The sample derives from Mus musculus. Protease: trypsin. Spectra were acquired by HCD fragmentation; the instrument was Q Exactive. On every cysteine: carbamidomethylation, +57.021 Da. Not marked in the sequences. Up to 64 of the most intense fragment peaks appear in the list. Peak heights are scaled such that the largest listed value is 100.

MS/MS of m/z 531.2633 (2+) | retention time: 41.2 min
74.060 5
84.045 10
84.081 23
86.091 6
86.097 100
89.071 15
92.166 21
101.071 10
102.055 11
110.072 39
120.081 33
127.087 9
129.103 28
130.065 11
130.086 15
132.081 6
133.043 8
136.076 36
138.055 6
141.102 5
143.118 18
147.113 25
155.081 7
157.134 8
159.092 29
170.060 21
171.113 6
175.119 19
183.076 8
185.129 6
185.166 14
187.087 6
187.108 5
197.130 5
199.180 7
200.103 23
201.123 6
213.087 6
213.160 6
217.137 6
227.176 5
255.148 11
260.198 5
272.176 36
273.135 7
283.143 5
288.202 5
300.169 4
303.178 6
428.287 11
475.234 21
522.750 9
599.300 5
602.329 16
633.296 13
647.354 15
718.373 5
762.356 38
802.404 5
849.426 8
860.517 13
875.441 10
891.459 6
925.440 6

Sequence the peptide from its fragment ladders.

The neutral mass is 1060.512 Da for the 2+ precursor at m/z 531.2633.

y ions: C-terminus first, starting mass water plus a proton (19.018):
y1 175.119: +156.101 = R
y2 303.178: +128.059 = Q
y 602.329: +299.151 = tentatively L/I + W, order unknown
y 762.356: +160.027 = C(+57.02)
y 875.441: +113.085 = L/I
Delta (MH+ - last y): 186.08 = W

Combined: WLC[299.151 Da]QR. These steps give only the mass of each gap. Leu and Ile weigh the same, so both are written L.

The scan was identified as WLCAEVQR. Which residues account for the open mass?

AEV weighs 299.148, for the gap of 299.151.
Its calculated mass is 1060.512 Da, and the precursor gives 1060.512.

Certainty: firm
Peak identities: 86.097 -> imm(L/I), 762.356 -> y6, 272.176 -> a2, 159.092 -> imm(W), 175.119 -> y1, 602.329 -> y5, 102.055 -> imm(E), 84.045 -> imm(E-18), 875.441 -> y7, 101.071 -> imm(Q), 522.750 -> p-17^2, 133.043 -> imm(C(cam)), 303.178 -> y2, 300.169 -> b2